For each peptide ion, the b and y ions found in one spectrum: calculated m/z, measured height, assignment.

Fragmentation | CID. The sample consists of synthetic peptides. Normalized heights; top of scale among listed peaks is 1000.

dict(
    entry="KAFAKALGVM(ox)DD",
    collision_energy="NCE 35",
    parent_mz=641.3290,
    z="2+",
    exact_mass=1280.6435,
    x=np.array([1153.556,1082.519,1033.586,935.450,886.551,864.413,787.482,736.318,730.461,665.281,617.377,577.282,574.810,552.197,546.340,541.763,517.297,495.176,468.229,443.779,418.245,396.107,347.208,249.072,200.139]),
    intensity=np.array([387,325,38,150,462,150,75,188,462,150,162,38,1000,250,250,12,150,75,25,25,137,337,38,25,25]),
    ion=["y11","y10","b10","y9","b9","y8","b8","y7","b7","y6","b6","y11^2","b11^2","y5","b5","y10^2","b10^2","y4","y9^2","b9^2","b4","y3","b3","y2","b2"]
)

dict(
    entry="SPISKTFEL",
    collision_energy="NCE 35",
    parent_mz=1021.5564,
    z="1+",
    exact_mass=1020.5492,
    x=np.array([934.524,890.462,837.472,761.419,724.388,637.356,614.351,513.303,509.261,385.208,298.176]),
    intensity=np.array([20,1000,90,420,440,120,290,290,10,90,40]),
    ion=["y8","b8","y7","b7","y6","y5","b6","b5","y4","b4","b3"]
)

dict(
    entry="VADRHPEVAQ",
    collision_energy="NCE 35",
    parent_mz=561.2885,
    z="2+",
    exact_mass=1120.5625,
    x=np.array([975.501,951.464,904.464,836.437,805.395,680.336,676.353,579.300,543.277,511.754,488.254,476.236,452.735,446.225,442.241,418.722,403.201,338.680,317.182,286.140,218.114]),
    intensity=np.array([240,30,230,30,200,40,40,360,580,140,1000,50,580,20,70,70,240,20,60,20,90]),
    ion=["b9","y8","b8","y7","b7","y6","b6","b5","y5","y9^2","b9^2","y8^2","b8^2","y4","b4","y7^2","b7^2","b6^2","y3","b3","y2"]
)

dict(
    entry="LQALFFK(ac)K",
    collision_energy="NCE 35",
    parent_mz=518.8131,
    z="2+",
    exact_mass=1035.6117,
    x=np.array([923.535,890.513,795.476,724.439,720.408,611.355,573.340,464.287,462.271,426.271,398.242,317.218,313.187,242.150]),
    intensity=np.array([10,50,1000,240,30,330,60,150,60,110,50,50,210,330]),
    ion=["y7","b7","y6","y5","b6","y4","b5","y3","y7^2","b4","y6^2","y2","b3","b2"]
)

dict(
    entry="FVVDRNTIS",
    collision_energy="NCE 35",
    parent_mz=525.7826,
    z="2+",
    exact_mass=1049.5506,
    x=np.array([945.515,832.431,804.421,731.383,705.353,617.341,590.326,473.261,461.239,452.248,434.225,416.719,402.714,366.195,353.180,346.213,247.144,219.134]),
    intensity=np.array([87,348,652,54,152,54,33,1000,87,33,22,261,87,22,22,54,239,304]),
    ion=["b8","b7","y7","b6","y6","b5","y5","b8^2","b4","y8^2","y4","b7^2","y7^2","b6^2","y6^2","b3","b2","y2"]
)

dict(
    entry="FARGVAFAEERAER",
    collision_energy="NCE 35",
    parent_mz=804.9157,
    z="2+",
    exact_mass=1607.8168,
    x=np.array([1434.712,1305.670,1234.633,1177.596,1078.532,1007.490,949.489,860.422,820.446,789.385,749.409,731.381,717.860,695.863,660.342,653.339,617.812,602.341,539.769,531.304,504.249,432.235,375.214]),
    intensity=np.array([520,140,110,20,310,10,430,20,40,20,40,30,1000,40,180,60,190,70,20,130,60,10,140]),
    ion=["b13","b12","b11","y10","b10","y8","b9","y7","b8","y6","b7","y13^2","b13^2","y12^2","y5","b12^2","y11^2","b6","b10^2","b5","y8^2","b4","b3"]
)